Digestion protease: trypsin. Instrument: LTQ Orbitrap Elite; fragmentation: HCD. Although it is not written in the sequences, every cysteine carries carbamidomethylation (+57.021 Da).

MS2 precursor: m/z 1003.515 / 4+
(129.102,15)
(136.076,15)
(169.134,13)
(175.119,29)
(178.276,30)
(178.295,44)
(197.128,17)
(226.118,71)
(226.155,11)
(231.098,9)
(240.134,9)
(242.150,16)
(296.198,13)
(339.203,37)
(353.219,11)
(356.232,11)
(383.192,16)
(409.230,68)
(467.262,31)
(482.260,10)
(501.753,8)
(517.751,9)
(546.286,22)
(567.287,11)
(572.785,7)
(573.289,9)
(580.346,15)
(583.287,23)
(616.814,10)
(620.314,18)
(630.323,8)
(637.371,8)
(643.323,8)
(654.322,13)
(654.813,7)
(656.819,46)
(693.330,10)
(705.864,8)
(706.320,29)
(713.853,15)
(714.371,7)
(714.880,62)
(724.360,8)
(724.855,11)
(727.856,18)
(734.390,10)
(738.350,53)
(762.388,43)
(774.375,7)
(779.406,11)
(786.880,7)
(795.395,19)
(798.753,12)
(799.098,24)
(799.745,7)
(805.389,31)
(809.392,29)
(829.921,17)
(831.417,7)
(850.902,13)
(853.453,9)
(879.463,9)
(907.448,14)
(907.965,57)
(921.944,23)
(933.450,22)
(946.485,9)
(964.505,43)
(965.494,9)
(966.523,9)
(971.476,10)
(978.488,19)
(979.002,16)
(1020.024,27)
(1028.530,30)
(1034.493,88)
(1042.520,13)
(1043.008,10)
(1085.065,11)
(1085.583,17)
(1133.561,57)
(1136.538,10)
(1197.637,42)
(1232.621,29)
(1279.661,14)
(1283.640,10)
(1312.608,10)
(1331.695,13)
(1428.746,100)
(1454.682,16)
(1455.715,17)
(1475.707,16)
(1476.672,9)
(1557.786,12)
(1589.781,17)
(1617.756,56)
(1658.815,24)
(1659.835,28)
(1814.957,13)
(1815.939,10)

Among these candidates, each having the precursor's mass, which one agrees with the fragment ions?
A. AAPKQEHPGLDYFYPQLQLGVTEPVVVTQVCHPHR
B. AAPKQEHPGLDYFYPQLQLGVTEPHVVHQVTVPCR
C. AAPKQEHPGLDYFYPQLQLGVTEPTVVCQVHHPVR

The answer is A. How many b and y ions does each candidate match? 39 for A, 28 for B and 28 for C.

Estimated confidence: high
Identified fragments:
* 136.076 = Y immonium
* 169.134 = int PV-CO
* 175.119 = y1
* 197.128 = int PV
* 226.118 = int PQ
* 226.155 = int PK
* 231.098 = int TE
* 240.134 = b3
* 242.150 = int QL
* 296.198 = int PVV
* 339.203 = int PQL
* 383.192 = int PGLD
* 409.230 = y3
* 467.262 = int PQLQ
* 517.751 = y8^2
* 546.286 = y4
* 567.287 = y9^2
* 572.785 = b11^2
* 573.289 = b11^2 M+1
* 580.346 = int PQLQL
* 616.814 = y10^2
* 620.314 = int PKQEH
* 637.371 = int PQLQLG
* 654.322 = b12^2
* 705.864 = y12-H2O^2
* 706.320 = y5
* 714.880 = y12^2
* 727.856 = b13^2
* 734.390 = a7
* 762.388 = b7
* 779.406 = y13^2
* 798.753 = y21^3
* 805.389 = y6
* 809.392 = b14^2
* 829.921 = y14^2
* 879.463 = y15^2
* 907.965 = y16^2
* 921.944 = b16^2
* 933.450 = y7
* 964.505 = y17^2
* 978.488 = b17^2
* 1020.024 = y18-NH3^2
* 1028.530 = y18^2
* 1034.493 = y8
* 1042.520 = b18^2
* 1085.065 = y19^2
* 1133.561 = y9
* 1197.637 = y21^2
* 1232.621 = y10
* 1279.661 = b34^3
* 1283.640 = b23-NH3^2
* 1331.695 = y11
* 1428.746 = y12
* 1454.682 = b13
* 1557.786 = y13
* 1589.781 = a14
* 1617.756 = b14
* 1658.815 = y14
* 1814.957 = y16